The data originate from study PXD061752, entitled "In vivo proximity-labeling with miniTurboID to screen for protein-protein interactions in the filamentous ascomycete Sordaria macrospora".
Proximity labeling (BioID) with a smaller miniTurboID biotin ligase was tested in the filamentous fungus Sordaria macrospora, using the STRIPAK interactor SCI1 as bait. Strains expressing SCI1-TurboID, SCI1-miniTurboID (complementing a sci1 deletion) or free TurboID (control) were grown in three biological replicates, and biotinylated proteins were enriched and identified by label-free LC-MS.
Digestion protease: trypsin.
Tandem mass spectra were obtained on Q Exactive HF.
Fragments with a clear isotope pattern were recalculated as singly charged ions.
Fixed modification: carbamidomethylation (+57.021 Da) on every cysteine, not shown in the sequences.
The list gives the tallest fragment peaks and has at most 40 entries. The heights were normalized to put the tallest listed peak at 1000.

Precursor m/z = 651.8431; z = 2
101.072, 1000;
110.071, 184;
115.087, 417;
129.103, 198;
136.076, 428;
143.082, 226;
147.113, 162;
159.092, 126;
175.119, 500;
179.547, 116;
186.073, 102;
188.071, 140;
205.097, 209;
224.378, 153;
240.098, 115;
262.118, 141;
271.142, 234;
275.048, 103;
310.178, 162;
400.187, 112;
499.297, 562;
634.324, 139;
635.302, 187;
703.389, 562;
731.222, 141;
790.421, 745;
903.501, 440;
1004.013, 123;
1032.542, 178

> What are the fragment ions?
- y1, 175.119
- y4, 499.297
- y6, 703.389
- y7, 790.421
- y8, 903.501
- y9, 1032.542
- b2, 143.082
- b3, 271.142
- b4, 400.187
- a2, 115.087
- GF internal, 205.097
- immonium Q, 101.072

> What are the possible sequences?
AAQELSGFPVQR (prob. 99%)

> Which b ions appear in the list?
b2, b3 and b4.

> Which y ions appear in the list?
y1, y4, y6, y7, y8 and y9.

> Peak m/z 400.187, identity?
Peak at m/z 400.187, assigned b4: the first 4 residues (AAQE), charge 1+.

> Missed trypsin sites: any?
No.